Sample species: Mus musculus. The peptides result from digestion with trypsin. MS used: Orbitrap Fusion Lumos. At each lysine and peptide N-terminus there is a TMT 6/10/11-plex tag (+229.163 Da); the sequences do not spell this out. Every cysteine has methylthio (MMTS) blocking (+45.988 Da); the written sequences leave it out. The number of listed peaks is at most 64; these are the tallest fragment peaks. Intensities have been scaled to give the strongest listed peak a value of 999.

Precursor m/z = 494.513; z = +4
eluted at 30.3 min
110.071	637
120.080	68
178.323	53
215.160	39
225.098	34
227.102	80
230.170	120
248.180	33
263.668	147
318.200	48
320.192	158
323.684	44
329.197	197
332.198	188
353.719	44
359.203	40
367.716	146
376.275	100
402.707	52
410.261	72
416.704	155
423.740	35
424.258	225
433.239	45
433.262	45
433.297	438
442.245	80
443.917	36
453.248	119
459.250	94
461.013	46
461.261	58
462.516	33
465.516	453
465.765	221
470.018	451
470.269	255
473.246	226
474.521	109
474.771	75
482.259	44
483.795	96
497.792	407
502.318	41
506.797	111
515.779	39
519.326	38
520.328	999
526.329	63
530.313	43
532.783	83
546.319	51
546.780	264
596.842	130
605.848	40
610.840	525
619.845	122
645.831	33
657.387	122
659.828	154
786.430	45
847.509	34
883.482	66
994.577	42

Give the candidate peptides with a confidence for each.
RAS(ph)HALFPEHSGK
Assignment confidence: near certain, 99%

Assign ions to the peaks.
- immonium H, 110.071
- immonium F, 120.080
- internal HS, 225.098
- internal PE, 227.102
- tag ion, 230.170
- b3-98^2, 263.668
- y4-18^2, 320.192
- y4^2, 329.197
- b4-98^2, 332.198
- b5-98^2, 367.716
- y1, 376.275
- b5^2, 416.704
- b6-98^2, 424.258
- y6-18^2, 433.239
- y2, 433.297
- y6^2, 442.245
- p-98^4, 470.018
- p-98^4+i, 470.269
- b6^2, 473.246
- b7-98^2, 497.792
- y3-18, 502.318
- y7^2, 515.779
- y3, 520.328
- b3-98, 526.329
- b8-98^2, 546.319
- b7^2, 546.780
- b9-98^2, 610.840
- y4, 657.387
- b9^2, 659.828
- y5, 786.430
- b6-98, 847.509
- y6, 883.482
- b7-98, 994.577

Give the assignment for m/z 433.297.
Ion y2 is the peak at m/z 433.297: the last 2 residues (GK), charge 1+.

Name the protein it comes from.
Apoptotic chromatin condensation inducer in the nucleus (Acin1, Q9JIX8), residues 559 to 571.

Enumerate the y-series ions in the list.
y1, y2, y3, y4, y5, y6 and y7.